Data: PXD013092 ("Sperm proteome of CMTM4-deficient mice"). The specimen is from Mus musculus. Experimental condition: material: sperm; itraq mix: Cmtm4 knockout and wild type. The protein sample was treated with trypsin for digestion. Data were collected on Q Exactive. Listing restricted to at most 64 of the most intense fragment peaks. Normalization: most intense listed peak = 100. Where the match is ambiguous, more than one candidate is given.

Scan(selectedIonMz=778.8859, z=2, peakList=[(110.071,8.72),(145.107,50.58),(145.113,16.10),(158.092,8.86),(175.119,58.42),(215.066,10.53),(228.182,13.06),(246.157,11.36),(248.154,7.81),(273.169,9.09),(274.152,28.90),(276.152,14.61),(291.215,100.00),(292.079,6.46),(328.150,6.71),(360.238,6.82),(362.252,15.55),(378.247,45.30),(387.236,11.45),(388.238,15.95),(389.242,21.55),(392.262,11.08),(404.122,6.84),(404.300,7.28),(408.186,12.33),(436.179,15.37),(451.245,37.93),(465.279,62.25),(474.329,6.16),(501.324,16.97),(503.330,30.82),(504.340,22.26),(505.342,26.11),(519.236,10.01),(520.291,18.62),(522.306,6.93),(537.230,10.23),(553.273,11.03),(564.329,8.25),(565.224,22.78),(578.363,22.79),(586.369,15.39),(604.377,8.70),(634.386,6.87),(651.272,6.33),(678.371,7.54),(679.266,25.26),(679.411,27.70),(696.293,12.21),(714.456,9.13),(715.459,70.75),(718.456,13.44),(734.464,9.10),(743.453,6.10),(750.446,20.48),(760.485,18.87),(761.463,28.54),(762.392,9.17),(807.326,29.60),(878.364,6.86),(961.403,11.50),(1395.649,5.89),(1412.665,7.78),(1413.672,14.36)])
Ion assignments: y1 +K(itraq4) 291.215 | y2 +S 378.247 | y3 +S 465.279 | y4 +I 578.363 | y5 +T 679.411 | y6 +A 750.446 | b1 +(itraq4)-M 276.152 | b2 +C(cam) 436.179 | b3 +E 565.224 | b4 +N 679.266 | b5 +Q 807.326 | b6 +A 878.364 | y2-H2O 360.238 | b7-H2O 961.403 | a1 248.154 | a2 408.186 | a3 537.230 | a4 651.272 | internal-C(cam)EN 404.122
Assignment: (itraq4)-MC(cam)ENQATISSK(itraq4)
Confidence: firm
Mods: an iTRAQ 4-plex tag on the N-terminus, carbamidomethylation on C2 and an iTRAQ 4-plex tag on K11; Formula: C57[13C]6H109N17[15N]2O22S2; Monoisotopic mass: 1555.7578 Da; Precursor error: -0.4 ppm; Share of listed intensity explained: 38%; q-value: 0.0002; Organism: Mus musculus; Precursor neutral mass: 1555.757 Da; Specificity: one end was not made by the enzyme; Order not fixed by the main ion series: none